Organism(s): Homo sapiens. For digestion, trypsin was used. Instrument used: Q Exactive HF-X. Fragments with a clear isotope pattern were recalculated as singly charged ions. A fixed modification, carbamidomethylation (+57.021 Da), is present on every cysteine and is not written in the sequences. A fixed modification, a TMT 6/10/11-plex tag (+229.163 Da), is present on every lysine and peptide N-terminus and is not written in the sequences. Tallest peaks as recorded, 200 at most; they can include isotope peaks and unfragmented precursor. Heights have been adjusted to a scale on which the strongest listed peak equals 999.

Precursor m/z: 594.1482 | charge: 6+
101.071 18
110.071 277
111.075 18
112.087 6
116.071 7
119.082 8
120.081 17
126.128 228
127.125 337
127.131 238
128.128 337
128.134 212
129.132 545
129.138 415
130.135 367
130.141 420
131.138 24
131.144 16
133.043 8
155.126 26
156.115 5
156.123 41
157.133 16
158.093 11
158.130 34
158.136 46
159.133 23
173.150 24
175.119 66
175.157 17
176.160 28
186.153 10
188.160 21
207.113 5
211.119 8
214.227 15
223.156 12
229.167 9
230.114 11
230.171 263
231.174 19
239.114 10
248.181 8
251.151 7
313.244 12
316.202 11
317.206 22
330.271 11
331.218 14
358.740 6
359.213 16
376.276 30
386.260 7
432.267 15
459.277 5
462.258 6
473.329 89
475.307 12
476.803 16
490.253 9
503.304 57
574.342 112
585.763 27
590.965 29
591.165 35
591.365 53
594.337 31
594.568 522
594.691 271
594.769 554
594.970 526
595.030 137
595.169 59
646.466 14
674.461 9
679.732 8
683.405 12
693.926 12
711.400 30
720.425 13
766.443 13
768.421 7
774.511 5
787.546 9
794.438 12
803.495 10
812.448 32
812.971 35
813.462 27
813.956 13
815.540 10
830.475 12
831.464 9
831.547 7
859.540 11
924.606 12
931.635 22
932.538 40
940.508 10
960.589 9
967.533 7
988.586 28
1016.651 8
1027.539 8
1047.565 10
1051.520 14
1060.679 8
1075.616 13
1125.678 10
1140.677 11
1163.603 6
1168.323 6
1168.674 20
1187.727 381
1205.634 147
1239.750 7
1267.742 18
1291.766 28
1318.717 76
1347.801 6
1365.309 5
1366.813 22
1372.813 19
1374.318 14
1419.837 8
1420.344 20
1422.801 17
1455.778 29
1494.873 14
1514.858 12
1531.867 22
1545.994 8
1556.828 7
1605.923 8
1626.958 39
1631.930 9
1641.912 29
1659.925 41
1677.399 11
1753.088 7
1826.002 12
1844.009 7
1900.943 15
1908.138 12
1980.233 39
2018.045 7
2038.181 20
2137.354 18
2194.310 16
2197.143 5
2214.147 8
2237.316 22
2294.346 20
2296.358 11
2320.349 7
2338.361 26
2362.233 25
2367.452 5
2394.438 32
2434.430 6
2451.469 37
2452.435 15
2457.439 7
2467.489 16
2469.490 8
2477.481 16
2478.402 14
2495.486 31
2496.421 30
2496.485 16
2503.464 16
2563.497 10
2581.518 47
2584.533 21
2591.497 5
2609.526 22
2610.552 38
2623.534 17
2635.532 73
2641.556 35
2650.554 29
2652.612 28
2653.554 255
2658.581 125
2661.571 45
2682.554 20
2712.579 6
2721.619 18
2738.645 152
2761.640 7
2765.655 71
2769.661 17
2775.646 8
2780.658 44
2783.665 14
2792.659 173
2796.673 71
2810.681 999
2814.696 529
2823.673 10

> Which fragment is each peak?
175.119 [y_1 +R], 803.495 [y_5], 932.538 [y_6 +E], 1047.565 [y_7 +D], 1205.634 [y_9 +SA], 1318.717 [y_10 +I], 1455.778 [y_11 +H], 1556.828 [y_12 +T], 1900.943 [y_15 +PSC], 331.218 [b_1 +T], 432.267 [b_2 +T], 503.304 [b_3 +A], 574.342 [b_4 +A], 711.400 [b_5 +H], 812.448 [b_6 +T], 940.508 [b_7 +Q], 1027.539 [b_8 +S], 1531.867 [b_10 +FK], 766.443 [b_10^2], 1659.925 [b_11 +Q], 1844.009 [b_13 +PS], 158.093 [y_1-NH3], 794.438 [b_6-H2O], 1641.912 [b_11-H2O], 1826.002 [b_13-H2O], 475.307 [a_3], 683.405 [a_5], 1631.930 [a_11], 101.071 [Imm-Q], 110.071 [Imm-H], 112.087 [Imm-R-NH3], 120.081 [Imm-F], 133.043 [Imm-C(cam)], 230.171 [tag ion], 126.128 [reporter ion], 127.125 [reporter ion], 127.131 [reporter ion], 128.128 [reporter ion], 128.134 [reporter ion], 129.132 [reporter ion], 129.138 [reporter ion], 130.135 [reporter ion], 130.141 [reporter ion], 131.138 [reporter ion], 131.144 [reporter ion], 111.075 [Imm-H M+1], 231.174 [tag ion M+1]

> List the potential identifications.
TTAAHTQSFKQPSCTHISADEKAAER
Certainty: secure, 99%

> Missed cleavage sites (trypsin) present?
The chain stayed uncut after K10 and K22, which makes 2.

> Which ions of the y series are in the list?
y1, y5, y6, y7, y9, y10, y11, y12 and y15.